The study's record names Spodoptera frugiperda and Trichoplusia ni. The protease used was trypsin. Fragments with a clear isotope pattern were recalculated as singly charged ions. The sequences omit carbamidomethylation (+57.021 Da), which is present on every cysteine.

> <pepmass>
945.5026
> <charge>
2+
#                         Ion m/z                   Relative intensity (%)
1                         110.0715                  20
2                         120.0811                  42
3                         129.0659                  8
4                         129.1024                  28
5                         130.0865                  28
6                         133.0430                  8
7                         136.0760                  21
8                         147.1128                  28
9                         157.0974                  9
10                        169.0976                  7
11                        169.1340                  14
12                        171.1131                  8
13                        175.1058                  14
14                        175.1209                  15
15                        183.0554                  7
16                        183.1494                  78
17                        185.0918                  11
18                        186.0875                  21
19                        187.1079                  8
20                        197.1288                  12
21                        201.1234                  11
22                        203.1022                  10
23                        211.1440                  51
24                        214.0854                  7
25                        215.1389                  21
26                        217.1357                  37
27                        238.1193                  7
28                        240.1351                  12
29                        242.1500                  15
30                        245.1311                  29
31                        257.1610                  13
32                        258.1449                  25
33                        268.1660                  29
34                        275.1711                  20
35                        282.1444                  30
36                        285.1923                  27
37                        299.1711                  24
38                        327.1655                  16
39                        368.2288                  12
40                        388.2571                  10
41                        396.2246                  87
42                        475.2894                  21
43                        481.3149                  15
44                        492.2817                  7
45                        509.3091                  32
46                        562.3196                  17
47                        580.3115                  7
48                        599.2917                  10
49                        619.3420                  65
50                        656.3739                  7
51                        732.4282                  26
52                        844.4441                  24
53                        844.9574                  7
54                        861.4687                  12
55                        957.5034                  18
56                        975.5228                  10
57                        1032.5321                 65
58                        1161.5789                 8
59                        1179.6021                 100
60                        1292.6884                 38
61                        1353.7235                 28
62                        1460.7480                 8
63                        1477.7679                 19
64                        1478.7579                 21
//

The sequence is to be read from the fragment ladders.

The neutral mass calculated from the precursor m/z 945.5026 and charge 2+ is 1888.991 Da.

y series, read from the C-terminus, beginning at water plus a proton (19.018):
y1 147.1128: +128.0950 = K
y2 275.1711: +128.0583 = Q
y3 388.2571: +113.0860 = L/I
y4 475.2894: +87.0323 = S
y5 562.3196: +87.0302 = S
y6 619.3420: +57.0224 = G
y7 732.4282: +113.0862 = L/I
y8 861.4687: +129.0405 = E
y9 975.5228: +114.0541 = N
y10 1032.5321: +57.0093 = G
y11 1179.6021: +147.0700 = F
y12 1292.6884: +113.0863 = L/I
y14 1477.7679: +185.0795 = maybe A + N, or G + Q; order not shown
From the last y ion up to MH+: 412.23 = an unassigned stretch

Putting the steps together: <412.23><185.0795>LFGNELGSSLQK. This is not a full sequence. L is written for L/I.

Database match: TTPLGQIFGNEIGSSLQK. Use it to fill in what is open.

The gap of 412.23 is TTPL, calculated 412.232.
The gap of 185.0795 is GQ, calculated 185.080.
The peptide's calculated mass is 1888.989 Da.

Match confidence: high
Labelled peaks:
mz,ion
147.1128,y1
275.1711,y2
388.2571,y3
475.2894,y4
562.3196,y5
619.3420,y6
732.4282,y7
861.4687,y8
975.5228,y9
1032.5321,y10
1179.6021,y11
1292.6884,y12
1477.7679,y14
203.1022,b2
129.1024,y1-H2O
130.0865,y1-NH3
257.1610,y2-H2O
258.1449,y2-NH3
957.5034,y9-H2O
1161.5789,y11-H2O
1460.7480,y14-NH3
185.0918,b2-H2O
282.1444,b3-H2O
580.3115,b6-H2O
175.1058,a2
171.1131,internal LG
183.1494,internal PL-CO
186.0875,internal GQ
201.1234,internal SL
211.1440,internal PL
242.1500,internal QI
268.1660,internal PLG
299.1711,internal LGQ
396.2246,internal PLGQ
509.3091,internal PLGQI
656.3739,internal PLGQIF
120.0811,immonium F